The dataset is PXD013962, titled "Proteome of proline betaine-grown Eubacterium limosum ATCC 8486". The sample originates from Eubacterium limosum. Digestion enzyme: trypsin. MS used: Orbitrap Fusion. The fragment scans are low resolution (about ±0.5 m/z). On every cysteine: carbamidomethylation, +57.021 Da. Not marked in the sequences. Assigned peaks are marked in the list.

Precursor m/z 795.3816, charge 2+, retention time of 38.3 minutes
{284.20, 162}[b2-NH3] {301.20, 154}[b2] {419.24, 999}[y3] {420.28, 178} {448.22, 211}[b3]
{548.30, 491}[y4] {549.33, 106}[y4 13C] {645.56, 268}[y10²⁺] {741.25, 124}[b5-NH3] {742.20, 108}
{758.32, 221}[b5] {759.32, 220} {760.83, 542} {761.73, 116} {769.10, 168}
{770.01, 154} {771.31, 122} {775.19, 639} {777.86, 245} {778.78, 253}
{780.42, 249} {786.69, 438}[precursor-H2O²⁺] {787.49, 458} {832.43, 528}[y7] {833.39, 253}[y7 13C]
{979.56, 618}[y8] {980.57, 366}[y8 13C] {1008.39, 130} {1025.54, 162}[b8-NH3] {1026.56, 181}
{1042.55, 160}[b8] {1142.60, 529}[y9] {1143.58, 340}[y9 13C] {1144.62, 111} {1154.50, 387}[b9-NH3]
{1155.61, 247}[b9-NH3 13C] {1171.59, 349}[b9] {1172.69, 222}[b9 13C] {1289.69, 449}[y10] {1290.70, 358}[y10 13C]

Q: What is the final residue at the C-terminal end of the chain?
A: R, that is, arginine.

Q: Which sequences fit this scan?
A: WNFYFGNLEPFR [confident]

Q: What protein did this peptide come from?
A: Transglutaminase-like domain-containing protein (B2M23_13865, A0AAC9W3Y8), residues 388 to 399; number of other genes with the same peptide: 2.